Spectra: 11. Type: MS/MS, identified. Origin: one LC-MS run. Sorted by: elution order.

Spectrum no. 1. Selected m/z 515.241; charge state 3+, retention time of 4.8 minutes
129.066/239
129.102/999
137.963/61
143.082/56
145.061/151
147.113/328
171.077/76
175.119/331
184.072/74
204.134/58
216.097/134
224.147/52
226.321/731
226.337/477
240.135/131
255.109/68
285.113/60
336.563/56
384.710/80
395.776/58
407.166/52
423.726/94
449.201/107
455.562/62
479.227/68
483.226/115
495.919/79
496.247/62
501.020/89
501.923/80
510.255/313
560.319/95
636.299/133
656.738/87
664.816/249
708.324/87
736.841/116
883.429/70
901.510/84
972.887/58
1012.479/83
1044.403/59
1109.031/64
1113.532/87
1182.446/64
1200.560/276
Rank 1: AGSGASTEDHAGNNKK
Posterior probability: 0.99
Fragment assignments: 147.113 = y1 +K | 560.319 = y5 | 384.710 = y7^2 +HA | 883.429 = y8 +D | 1012.479 = y9 +E | 1113.532 = y10 +T | 1200.560 = y11 +S | 636.299 = y12^2 +A | 664.816 = y13^2 +G | 708.324 = y14^2 +S | 736.841 = y15^2 +G | 129.066 = b2 +AG | 216.097 = b3 +S | 129.102 = y1-H2O | 255.109 = b4-H2O

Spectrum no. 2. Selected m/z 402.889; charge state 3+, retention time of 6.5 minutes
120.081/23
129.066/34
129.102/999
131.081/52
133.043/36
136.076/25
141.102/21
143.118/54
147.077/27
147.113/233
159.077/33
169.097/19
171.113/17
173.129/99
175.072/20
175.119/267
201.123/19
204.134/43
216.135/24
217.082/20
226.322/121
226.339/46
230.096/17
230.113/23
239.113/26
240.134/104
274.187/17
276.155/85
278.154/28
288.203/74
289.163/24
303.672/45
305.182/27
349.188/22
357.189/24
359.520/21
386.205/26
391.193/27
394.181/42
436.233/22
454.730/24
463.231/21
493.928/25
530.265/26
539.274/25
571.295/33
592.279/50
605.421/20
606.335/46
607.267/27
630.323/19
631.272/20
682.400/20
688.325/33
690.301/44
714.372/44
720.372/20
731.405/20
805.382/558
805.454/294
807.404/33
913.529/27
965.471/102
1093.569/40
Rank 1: LKGTSKENAMK
Posterior probability: 0.90
Fragment assignments: 147.113 = y1 +K | 278.154 = y2 +M | 349.188 = y3 +A | 463.231 = y4 +N | 592.279 = y5 +E | 720.372 = y6 +K | 807.404 = y7 +S | 454.730 = y8^2 +T | 965.471 = y9 +G | 1093.569 = y10 +K | 129.102 = y1-H2O | 141.102 = b3-H2O^2

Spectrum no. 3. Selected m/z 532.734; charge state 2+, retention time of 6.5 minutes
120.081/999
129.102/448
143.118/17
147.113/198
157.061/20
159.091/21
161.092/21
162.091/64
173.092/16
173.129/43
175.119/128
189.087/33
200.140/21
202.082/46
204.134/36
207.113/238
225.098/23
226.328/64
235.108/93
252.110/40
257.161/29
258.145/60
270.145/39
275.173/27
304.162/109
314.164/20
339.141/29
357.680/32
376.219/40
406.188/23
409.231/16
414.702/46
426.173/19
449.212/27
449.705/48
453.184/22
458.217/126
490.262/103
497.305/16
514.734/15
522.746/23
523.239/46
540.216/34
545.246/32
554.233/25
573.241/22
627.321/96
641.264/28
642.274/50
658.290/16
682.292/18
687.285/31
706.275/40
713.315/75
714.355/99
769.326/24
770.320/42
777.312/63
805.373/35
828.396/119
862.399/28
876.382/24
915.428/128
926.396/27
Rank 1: STVASC(cam)M(ox)HR
Posterior probability: 0.90
Fragment assignments: 175.119 = y1 +R | 706.275 = y5 | 777.312 = y6 +A | 876.382 = y7 +V | 189.087 = b2 +ST | 642.274 = y5-CH4SO | 713.315 = y6-CH4SO | 270.145 = b3-H2O | 161.092 = a2

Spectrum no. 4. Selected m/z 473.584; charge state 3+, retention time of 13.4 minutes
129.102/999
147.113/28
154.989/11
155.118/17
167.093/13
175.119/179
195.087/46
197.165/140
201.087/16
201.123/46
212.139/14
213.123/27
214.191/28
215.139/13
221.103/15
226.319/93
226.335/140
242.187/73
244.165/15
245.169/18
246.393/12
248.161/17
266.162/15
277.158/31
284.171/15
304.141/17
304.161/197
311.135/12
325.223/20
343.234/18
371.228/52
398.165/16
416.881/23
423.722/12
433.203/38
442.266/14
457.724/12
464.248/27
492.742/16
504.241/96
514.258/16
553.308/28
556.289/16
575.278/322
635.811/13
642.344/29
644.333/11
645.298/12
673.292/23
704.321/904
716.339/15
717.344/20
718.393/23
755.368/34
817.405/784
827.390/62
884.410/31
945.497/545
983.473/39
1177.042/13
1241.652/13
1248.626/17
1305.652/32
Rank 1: IGHKVESDSYRK
Posterior probability: 0.90
Fragment assignments: 147.113 = y1 +K | 553.308 = y4 +SYR | 277.158 = y4^2 | 755.368 = y6 +SD | 884.410 = y7 +E | 983.473 = y8 +V | 556.289 = y9^2 +K | 1248.626 = y10 +H | 416.881 = y10^3 | 1305.652 = y11 +G | 129.102 = y1-H2O
Probable co-eluting peptide: KLEAAEER (2+, m/z 473.25): 175.119 = y1 | 242.187 = b2 | 304.161 = y2 | 371.228 = b3 | 433.203 = y3 | 442.266 = b4 | 504.241 = y4 | 575.278 = y5 | 642.344 = b6 | 704.321 = y6 | 817.405 = y7

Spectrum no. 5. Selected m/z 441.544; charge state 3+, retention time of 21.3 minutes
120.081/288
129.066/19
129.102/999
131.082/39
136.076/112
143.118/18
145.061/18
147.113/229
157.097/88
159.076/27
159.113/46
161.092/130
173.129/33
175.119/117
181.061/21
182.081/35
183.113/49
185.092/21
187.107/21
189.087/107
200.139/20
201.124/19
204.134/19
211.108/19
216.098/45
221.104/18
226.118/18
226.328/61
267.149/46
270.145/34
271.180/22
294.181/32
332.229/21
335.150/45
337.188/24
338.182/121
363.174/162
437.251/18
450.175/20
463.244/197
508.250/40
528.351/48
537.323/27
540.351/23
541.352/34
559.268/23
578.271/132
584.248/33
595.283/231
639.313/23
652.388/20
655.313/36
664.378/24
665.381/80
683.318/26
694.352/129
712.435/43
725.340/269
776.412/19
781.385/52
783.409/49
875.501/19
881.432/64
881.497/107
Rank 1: ASKDTHVMDYR
Posterior probability: 0.90
Fragment assignments: 175.119 = y1 +R | 338.182 = y2 +Y | 584.248 = y4 +MD | 683.318 = y5 +V | 159.076 = b2 +AS | 270.145 = b3-NH3 | 131.082 = a2 | 136.076 = imm(Y)

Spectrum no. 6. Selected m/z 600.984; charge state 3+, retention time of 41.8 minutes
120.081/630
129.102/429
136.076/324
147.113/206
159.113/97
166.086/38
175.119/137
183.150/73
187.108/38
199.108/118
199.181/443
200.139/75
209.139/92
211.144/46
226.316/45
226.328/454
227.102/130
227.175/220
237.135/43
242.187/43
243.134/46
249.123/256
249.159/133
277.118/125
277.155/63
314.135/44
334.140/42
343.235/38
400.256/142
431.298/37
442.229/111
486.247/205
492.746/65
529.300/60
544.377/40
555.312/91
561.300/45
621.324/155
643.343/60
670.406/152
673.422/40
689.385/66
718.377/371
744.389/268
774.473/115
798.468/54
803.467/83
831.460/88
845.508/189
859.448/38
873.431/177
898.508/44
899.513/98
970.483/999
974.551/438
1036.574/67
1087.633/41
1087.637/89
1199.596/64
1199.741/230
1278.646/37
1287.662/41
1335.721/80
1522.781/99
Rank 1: YLKSEPIPETNEGPVK
Posterior probability: 0.99
Fragment assignments: 147.113 = y1 +K | 343.235 = y3 +PV | 400.256 = y4 +G | 529.300 = y5 +E | 643.343 = y6 +N | 744.389 = y7 +T | 873.431 = y8 +E | 970.483 = y9 +P | 277.155 = b2 +YL | 621.324 = b5 +KSE | 718.377 = b6 +P | 831.460 = b7 +I | 129.102 = y1-H2O | 249.159 = a2 | 803.467 = a7 | 314.135 = int. SEP | 442.229 = int. KSEP | 136.076 = imm(Y)
Probable co-eluting peptide: LLEATELKGVK (2+, m/z 600.86): 227.175 = b2 | 431.298 = y4 | 673.422 = y6 | 774.473 = y7 | 845.508 = y8 | 974.551 = y9 | 1087.637 = y10

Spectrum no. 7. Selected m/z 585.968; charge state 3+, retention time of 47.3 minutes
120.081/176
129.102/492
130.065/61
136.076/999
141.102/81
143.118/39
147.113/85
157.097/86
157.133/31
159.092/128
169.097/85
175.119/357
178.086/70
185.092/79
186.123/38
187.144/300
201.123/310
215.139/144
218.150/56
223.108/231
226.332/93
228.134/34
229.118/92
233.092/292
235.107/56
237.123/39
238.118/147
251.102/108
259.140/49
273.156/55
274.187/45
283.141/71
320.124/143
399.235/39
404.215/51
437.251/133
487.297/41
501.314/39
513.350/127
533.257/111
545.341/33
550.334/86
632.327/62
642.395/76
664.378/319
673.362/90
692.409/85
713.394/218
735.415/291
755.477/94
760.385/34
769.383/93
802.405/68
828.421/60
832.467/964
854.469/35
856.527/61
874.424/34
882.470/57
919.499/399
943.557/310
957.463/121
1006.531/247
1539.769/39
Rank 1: ELRPDGTLNQVEGEAK
Posterior probability: 0.90
Fragment assignments: 147.113 = y1 +K | 218.150 = y2 +A | 404.215 = y4 +GE | 533.257 = y5 +E | 632.327 = y6 +V | 760.385 = y7 +Q | 874.424 = y8 +N | 399.235 = b3 +ELR | 769.383 = b7 | 882.470 = b8 +L | 129.102 = y1-H2O | 201.123 = y2-NH3 | 215.139 = a2 | 854.469 = a8

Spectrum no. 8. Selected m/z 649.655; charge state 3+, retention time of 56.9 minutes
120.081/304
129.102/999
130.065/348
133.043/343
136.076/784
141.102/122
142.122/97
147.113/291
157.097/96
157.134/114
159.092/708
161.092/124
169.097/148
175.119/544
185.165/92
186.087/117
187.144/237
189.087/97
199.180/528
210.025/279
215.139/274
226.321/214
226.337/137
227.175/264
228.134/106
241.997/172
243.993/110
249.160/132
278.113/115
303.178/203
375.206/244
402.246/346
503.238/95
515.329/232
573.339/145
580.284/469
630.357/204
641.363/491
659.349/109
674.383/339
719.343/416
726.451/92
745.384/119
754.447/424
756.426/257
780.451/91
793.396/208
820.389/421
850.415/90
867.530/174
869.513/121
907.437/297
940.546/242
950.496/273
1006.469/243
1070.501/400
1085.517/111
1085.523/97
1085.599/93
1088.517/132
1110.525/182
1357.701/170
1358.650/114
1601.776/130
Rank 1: LTMGSVGGGVTHAQEFPMK
Posterior probability: 0.90
Fragment assignments: 147.113 = y1 +K | 375.206 = y3 +PM | 850.415 = y7 | 1088.517 = y9 +TH | 1358.650 = y13 | 1601.776 = y16 +GSV | 215.139 = b2 +LT | 129.102 = y1-H2O | 1070.501 = y9-H2O | 187.144 = a2 | 120.081 = imm(F)
Probable co-eluting peptide: LREIELLC(cam)QEHGQENDDLVQR (4+, m/z 649.32): 175.119 = y1 | 303.178 = y2 | 402.246 = y3 | 515.329 = y4 | 630.357 = y5 | 641.363 = b5 | 745.384 = y6 | 754.447 = b6 | 867.530 = b7

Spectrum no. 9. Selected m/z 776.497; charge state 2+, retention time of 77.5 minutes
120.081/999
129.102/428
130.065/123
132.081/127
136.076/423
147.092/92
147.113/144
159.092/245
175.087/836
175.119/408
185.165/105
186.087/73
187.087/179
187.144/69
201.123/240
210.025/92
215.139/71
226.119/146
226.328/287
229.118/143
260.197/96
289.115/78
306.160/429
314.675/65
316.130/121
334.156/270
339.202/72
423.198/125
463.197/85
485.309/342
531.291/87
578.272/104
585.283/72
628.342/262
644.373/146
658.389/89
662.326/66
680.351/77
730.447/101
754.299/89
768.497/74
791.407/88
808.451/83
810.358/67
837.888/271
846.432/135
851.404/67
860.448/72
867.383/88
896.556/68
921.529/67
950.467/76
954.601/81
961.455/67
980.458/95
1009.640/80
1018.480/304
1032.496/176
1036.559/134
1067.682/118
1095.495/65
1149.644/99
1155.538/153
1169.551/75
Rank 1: KSLTLLQAVLPQIK
Posterior probability: 0.90
Fragment assignments: 147.113 = y1 +K | 260.197 = y2 +I | 485.309 = y4 +PQ | 768.497 = y7 +AVL | 896.556 = y8 +Q | 1009.640 = y9 +L | 954.601 = b9 | 1067.682 = b10 +L | 129.102 = y1-H2O

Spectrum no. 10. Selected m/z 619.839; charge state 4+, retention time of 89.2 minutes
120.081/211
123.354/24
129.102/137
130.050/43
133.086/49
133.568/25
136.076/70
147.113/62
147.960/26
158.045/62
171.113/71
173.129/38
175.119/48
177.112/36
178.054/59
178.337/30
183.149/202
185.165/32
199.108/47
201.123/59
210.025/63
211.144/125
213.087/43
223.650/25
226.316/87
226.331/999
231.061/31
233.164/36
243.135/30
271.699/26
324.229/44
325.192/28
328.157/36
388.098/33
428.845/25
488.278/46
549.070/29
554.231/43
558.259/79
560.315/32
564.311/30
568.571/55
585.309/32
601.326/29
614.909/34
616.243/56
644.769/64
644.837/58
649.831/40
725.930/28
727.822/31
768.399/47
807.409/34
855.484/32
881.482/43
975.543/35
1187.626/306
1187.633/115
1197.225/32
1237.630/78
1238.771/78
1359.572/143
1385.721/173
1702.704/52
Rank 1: MESPIPILPLPTPDSETEKLIR
Posterior probability: 0.90
Fragment assignments: 175.119 = y1 +R | 975.543 = y8 | 488.278 = y8^2 | 1187.626 = y10 +PD | 644.837 = y11^2 +T | 1385.721 = y12 +P | 558.259 = b5 | 768.399 = b7 +PI | 881.482 = b8 +L | 585.309 = y10-H2O^2

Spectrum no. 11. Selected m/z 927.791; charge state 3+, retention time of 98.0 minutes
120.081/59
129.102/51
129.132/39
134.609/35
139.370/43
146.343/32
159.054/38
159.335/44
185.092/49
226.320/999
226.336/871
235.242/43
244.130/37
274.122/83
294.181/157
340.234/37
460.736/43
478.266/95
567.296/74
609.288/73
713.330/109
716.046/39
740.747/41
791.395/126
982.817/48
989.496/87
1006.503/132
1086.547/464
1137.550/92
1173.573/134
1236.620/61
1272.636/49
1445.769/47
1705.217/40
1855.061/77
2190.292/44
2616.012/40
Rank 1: LC(cam)PPVPGQALMDMVVSPPTPSEPSFK
Posterior probability: 0.90
Fragment assignments: 294.181 = y2 +FK | 478.266 = y4 +PS | 791.395 = y7 +PSE | 989.496 = y9 +PT | 1086.547 = y10 +P | 1173.573 = y11 +S | 1272.636 = y12 +V | 274.122 = b2 +LC(cam) | 567.296 = b5 +PPV | 129.102 = y1-H2O | 609.288 = int. PPTPSE | 120.081 = imm(F)

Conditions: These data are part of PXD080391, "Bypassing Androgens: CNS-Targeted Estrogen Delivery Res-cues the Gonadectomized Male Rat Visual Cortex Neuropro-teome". Source organism: Rattus norvegicus. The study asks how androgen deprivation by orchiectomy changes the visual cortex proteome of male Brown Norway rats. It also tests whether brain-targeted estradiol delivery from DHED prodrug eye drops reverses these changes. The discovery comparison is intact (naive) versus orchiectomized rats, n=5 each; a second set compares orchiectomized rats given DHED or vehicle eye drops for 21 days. Digestion enzyme: trypsin. The instrument in this experiment was Orbitrap Exploris 480.